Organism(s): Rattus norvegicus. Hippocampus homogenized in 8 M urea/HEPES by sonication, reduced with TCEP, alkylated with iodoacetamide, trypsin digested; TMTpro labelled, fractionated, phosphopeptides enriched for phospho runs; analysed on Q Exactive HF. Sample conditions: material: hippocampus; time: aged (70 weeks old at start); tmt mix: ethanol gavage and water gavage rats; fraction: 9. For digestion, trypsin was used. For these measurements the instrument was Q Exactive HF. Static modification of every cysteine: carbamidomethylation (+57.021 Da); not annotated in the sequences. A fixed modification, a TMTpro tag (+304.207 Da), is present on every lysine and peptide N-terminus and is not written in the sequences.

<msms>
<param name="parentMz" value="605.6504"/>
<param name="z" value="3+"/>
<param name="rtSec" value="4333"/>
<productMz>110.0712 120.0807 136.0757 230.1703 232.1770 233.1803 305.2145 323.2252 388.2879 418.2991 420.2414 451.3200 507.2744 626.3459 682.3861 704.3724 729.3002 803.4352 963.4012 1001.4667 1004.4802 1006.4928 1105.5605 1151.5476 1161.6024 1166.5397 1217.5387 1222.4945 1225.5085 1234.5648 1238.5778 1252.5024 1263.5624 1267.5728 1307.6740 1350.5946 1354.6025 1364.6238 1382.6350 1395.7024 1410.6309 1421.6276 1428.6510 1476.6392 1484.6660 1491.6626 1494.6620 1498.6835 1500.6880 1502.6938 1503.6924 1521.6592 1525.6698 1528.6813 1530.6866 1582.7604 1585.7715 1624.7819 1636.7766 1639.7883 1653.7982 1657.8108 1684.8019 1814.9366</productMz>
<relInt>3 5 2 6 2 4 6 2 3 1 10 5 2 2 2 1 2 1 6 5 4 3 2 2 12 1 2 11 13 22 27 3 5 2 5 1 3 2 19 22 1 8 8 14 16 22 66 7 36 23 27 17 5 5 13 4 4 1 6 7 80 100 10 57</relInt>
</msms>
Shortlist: none found
Neutral mass: 1813.929 Da